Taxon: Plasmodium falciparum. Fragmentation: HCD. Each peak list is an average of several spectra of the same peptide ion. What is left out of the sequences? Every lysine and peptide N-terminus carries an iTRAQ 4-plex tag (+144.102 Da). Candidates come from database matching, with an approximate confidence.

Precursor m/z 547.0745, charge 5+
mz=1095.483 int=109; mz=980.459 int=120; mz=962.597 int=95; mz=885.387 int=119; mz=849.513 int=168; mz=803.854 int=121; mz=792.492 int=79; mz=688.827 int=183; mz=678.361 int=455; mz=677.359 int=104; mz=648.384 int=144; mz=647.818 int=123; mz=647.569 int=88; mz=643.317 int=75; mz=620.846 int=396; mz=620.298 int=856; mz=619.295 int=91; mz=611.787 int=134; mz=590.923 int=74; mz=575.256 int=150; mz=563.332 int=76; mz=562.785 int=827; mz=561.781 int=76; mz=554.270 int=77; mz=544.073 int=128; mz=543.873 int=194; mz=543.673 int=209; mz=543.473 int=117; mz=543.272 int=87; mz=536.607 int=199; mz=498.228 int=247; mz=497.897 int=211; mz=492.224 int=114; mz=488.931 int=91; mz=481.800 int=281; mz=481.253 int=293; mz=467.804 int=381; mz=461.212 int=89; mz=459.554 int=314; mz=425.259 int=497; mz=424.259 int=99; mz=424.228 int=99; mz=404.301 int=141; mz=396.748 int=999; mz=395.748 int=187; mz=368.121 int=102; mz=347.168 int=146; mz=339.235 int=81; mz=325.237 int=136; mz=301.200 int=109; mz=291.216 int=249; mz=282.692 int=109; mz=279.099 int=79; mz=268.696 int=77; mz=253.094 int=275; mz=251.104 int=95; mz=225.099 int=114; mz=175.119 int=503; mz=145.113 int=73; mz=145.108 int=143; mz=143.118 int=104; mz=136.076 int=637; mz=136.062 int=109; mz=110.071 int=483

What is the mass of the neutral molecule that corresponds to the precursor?
2730.336 Da, calculated as (m/z − 1.00728) × 5.

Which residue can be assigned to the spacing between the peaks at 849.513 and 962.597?
The residue matching the gap of 113.084 is leucine or isoleucine (L/I), residue mass 113.084.

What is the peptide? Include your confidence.
1. FKIDGIYDDHDYNKNNGDR, confident, 99%

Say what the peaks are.
110.071 = imm. H, 136.076 = imm. Y, 145.108 = tag ion, 175.119 = y1, 225.099 = internal DH-CO, 251.104 = internal YD-CO, 253.094 = internal DH, 279.099 = internal YD, 282.692 = b2^2, 339.235 = b3^2, 347.168 = y3, 368.121 = internal DDH, 396.748 = b4^2, 424.228 = y6^2, 425.259 = b5^2, 459.554 = y10^3, 461.212 = y4, 481.253 = y7^2, 481.800 = b6^2, 497.897 = y11^3, 498.228 = y11^3 M+1, 536.607 = b11^3, 543.473 = precursor-H2O^5, 543.673 = precursor-NH3^5, 543.873 = precursor-NH3^5 M+1, 544.073 = precursor-NH3^5 M+2, 554.270 = y8-NH3^2, 562.785 = y8^2, 563.332 = b7^2, 575.256 = y5, 611.787 = y9-NH3^2, 620.298 = y9^2, 620.846 = b8^2, 678.361 = b9^2, 688.827 = y10^2, 792.492 = b4, 803.854 = y12^2, 849.513 = b5, 885.387 = y13^2, 962.597 = b6